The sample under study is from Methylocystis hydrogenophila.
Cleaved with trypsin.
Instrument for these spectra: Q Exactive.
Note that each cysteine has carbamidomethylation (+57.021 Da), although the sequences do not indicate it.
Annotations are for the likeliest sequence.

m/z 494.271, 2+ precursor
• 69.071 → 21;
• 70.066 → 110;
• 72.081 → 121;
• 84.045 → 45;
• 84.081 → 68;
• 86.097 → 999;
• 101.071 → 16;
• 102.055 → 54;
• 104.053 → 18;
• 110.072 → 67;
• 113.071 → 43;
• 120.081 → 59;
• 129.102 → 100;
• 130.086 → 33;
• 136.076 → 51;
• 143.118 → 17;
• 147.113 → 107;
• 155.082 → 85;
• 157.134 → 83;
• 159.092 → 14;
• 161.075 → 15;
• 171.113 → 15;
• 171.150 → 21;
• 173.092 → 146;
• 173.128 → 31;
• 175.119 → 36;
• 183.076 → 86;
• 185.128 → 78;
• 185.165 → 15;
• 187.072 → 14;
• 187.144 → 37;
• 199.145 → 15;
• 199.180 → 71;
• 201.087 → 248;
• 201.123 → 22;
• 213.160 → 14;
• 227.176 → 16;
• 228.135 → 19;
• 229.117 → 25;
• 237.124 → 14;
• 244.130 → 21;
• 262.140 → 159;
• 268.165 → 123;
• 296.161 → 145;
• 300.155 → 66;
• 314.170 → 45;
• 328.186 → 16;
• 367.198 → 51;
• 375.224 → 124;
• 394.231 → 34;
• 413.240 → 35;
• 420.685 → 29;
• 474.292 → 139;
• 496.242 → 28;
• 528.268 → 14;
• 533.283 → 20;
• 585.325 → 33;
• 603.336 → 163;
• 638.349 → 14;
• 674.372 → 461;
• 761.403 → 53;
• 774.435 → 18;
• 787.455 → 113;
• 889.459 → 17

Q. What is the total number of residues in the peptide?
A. Residues: 9.

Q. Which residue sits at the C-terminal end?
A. Residue: lysine (K).

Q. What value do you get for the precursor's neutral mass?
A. The neutral mass is 986.527 Da, from (m/z − 1.00728) × 2.

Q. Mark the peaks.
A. 72.081 Imm-V; 84.045 Imm-E-H2O; 84.081 Imm-K-NH3; 86.097 Imm-L/I; 102.055 a1; 129.102 y1-H2O; 130.086 y1-NH3; 147.113 y1; 157.134 internal-AI-CO; 173.092 a2; 183.076 b2-H2O; 185.128 internal-AI; 185.165 internal-VL-CO; 201.087 b2; 201.123 internal-EV-CO; 213.160 internal-VL; 229.117 internal-EV; 244.130 y2-H2O; 262.140 y2; 296.161 b3-H2O; 300.155 internal-AEV; 314.170 b3; 328.186 internal-VLD; 367.198 b4-H2O; 375.224 y3; 394.231 y7 2+; 413.240 internal-IAEV; 474.292 y4; 496.242 b5-H2O; 585.325 y5-H2O; 603.336 y5; 674.372 y6; 787.455 y7

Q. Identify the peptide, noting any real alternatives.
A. EAIAEVLDK (99%)

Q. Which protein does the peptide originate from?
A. Rrf2 family transcriptional regulator (EHO51_06255, A0A3G8M5C9, Methylocystis rosea), residues 120 to 128; the same sequence is also encoded elsewhere (other genes: 1).

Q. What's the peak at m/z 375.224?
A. m/z 375.224 is labelled y3, which refers to the last 3 residues (LDK), charge 1+.

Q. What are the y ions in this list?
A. y1, y2, y3, y4, y5, y6 and y7.

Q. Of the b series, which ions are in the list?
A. b2 and b3.